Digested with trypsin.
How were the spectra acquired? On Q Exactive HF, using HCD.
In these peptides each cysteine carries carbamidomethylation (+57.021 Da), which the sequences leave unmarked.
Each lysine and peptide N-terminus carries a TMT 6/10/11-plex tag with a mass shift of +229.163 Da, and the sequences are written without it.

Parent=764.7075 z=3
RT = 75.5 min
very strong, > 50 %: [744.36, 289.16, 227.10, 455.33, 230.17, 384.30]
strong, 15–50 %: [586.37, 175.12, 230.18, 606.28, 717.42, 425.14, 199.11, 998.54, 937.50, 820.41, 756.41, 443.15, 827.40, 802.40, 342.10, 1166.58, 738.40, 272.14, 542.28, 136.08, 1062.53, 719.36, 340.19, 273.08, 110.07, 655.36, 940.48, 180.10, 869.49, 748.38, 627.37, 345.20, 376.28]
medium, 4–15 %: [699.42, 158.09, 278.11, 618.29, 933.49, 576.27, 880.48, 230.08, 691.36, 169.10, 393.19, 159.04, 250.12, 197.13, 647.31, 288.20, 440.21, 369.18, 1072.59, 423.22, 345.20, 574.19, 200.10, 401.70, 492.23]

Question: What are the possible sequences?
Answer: DM(+15.99)NLTLEPEIM(+15.99)PAATDNR, firm

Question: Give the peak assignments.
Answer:
mz,ion
158.09,y1-NH3
175.12,y1
230.17,intact tag
272.14,y2-NH3
289.16,y2
340.19,internal-LEP
345.20,b1
492.23,b2
542.28,b3-CH4SO
576.27,y5
606.28,b3
647.31,y6
655.36,b4-CH4SO
691.36,a4
719.36,b4
744.36,y7
756.41,b5-CH4SO
802.40,b5-H2O
820.41,b5
827.40,y8-CH4SO
869.49,b6-CH4SO
933.49,b6
940.48,y9-CH4SO
998.54,b7-CH4SO
1062.53,b7
1166.58,y11-CH4SO

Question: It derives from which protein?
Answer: Aminoacylase-1 (ACY1, Q03154), residues 333 to 350.

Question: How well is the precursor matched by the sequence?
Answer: The theoretical m/z is 764.7065, which gives an error of +1.3 ppm.

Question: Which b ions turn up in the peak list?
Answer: b1, b2, b3, b4, b5, b6 and b7.

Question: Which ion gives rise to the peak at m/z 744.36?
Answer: The signal at m/z 744.36 is annotated y7: the last 7 residues (PAATDNR), charge 1+.